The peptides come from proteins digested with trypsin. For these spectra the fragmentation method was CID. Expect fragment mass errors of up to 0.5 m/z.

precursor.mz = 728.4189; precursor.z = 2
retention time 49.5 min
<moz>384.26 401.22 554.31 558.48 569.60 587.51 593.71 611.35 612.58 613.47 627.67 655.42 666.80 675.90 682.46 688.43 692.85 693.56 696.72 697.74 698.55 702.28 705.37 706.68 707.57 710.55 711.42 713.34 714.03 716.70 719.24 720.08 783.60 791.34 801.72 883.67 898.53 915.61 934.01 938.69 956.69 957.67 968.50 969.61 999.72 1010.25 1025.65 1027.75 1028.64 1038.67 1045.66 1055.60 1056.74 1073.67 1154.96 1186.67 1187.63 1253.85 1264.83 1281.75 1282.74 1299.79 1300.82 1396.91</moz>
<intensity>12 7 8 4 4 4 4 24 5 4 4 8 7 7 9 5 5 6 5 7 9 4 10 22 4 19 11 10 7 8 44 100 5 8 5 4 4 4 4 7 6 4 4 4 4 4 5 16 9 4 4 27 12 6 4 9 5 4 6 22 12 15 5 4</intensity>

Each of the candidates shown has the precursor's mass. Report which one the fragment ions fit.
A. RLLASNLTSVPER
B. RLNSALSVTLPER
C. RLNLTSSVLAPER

Choice A (RLLASNLTSVPER). The matched b and y ions number 14 for A, 10 for B and 7 for C.

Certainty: 0.99
Fragment annotation: 401.22: y3 | 688.43: y6 | 915.61: y8 | 1073.67: y10 | 1186.67: y11 | 1299.79: y12 | 655.42: b6 | 956.69: b9 | 1055.60: b10 | 1281.75: b12 | 384.26: y3-NH3 | 898.53: y8-NH3 | 938.69: b9-H2O | 1038.67: b10-NH3 | 719.24: p-H2O(2+) | 957.67: b9 M+1 | 1056.74: b10 M+1 | 1187.63: y11 M+1 | 1300.82: y12 M+1